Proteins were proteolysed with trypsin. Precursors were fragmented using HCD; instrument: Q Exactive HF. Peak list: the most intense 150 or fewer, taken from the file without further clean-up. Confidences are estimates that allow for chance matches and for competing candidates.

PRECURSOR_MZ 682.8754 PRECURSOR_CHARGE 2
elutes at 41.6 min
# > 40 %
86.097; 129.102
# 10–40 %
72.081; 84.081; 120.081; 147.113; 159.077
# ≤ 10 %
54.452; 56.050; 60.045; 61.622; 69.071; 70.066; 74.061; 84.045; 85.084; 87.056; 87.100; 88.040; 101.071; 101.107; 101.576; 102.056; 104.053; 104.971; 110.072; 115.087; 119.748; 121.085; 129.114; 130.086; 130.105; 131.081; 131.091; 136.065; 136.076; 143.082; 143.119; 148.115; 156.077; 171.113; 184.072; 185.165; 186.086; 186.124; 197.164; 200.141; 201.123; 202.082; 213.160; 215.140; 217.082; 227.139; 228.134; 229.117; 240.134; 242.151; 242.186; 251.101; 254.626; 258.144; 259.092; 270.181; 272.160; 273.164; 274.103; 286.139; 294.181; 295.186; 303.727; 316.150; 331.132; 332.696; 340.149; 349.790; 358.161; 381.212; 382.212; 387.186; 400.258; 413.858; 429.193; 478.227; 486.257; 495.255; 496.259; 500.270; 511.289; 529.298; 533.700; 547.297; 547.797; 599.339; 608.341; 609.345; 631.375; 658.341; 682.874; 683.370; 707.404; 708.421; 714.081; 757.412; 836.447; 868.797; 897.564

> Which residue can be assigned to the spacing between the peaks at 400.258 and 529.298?
The match is glutamate (E): gap 129.040, residue mass 129.043.

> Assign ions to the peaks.
y1 (147.113) | y2 (294.181) | y3 (381.212) | y4 (495.255) | y5 (608.341) | y6 (707.404) | y7 (836.447) | y9^2+ (547.297) | b2 (159.077) | b3 (272.160) | b4 (400.258) | b5 (529.298) | b6 (658.341) | b7 (757.412) | y1-H2O (129.102) | y1-NH3 (130.086) | y4-NH3 (478.227) | b5-H2O (511.289) | a1 (60.045) | a2 (131.081) | precursor^2+ (682.874) | internal-NS-H2O (184.072) | internal-VI-CO (185.165) | internal-IN-CO (200.141) | internal-EV-CO (201.123) | internal-NS (202.082) | internal-VI (213.160) | internal-IN (228.134) | internal-EV (229.117) | internal-KE-H2O (240.134) | internal-IK (242.186) | internal-KE (258.144) | internal-EE (259.092) | internal-EEV-H2O (340.149) | internal-EEV (358.161) | internal-KEE (387.186) | internal-KEEV (486.257) | internal-IKEE (500.270) | imm. V (72.081) | imm. E-H2O (84.045) | imm. K-NH3 (84.081) | imm. L/I (86.097) | imm. N (87.056) | imm. K (101.107) | imm. E (102.056) | imm. F (120.081) | imm. K-NH3 iso1 (85.084) | imm. L/I iso1 (87.100) | imm. F iso1 (121.085) | y1-H2O iso1 (130.105) | y1-NH3 iso1 (131.091) | y1 iso1 (148.115) | b3 iso1 (273.164) | y2 iso1 (295.186) | y3 iso1 (382.212) | y4 iso1 (496.259) | y9^2+ iso1 (547.797) | y5 iso1 (609.345) | precursor^2+ iso1 (683.370)

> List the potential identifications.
{"SAIKEEVINSFK": "high, 99%"}

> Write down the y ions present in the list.
y1, y2, y3, y4, y5, y6, y7 and y9.

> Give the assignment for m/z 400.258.
m/z 400.258 is assigned as b4, that is, the first 4 residues (SAIK), charge 1+.